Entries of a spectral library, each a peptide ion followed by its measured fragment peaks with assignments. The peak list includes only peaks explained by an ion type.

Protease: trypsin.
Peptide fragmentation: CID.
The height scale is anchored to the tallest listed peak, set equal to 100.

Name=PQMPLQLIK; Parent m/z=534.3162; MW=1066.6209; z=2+
"mass/charge","INTENSITY","ion"
"70.0656","100","P immonium"
"84.0812","7","K-NH3 immonium"
"86.0962","6","L/I immonium"
"130.0848","9","y1-NH3+"
"147.1137","15","y1+"
"198.1233","22","a2+"
"209.0913","4","b2-NH3+"
"226.1186","58","b2+"
"260.2010","18","y2+"
"357.1579","36","b3+"
"525.8002","26","p-NH3++"
"567.2915","6","b5+"
"695.3586","4","b6+"
"711.4772","53","y6+"
"791.4003","5","b7-NH3+"
"842.5308","22","y7+"
"970.5733","15","y8+"
Reliability: high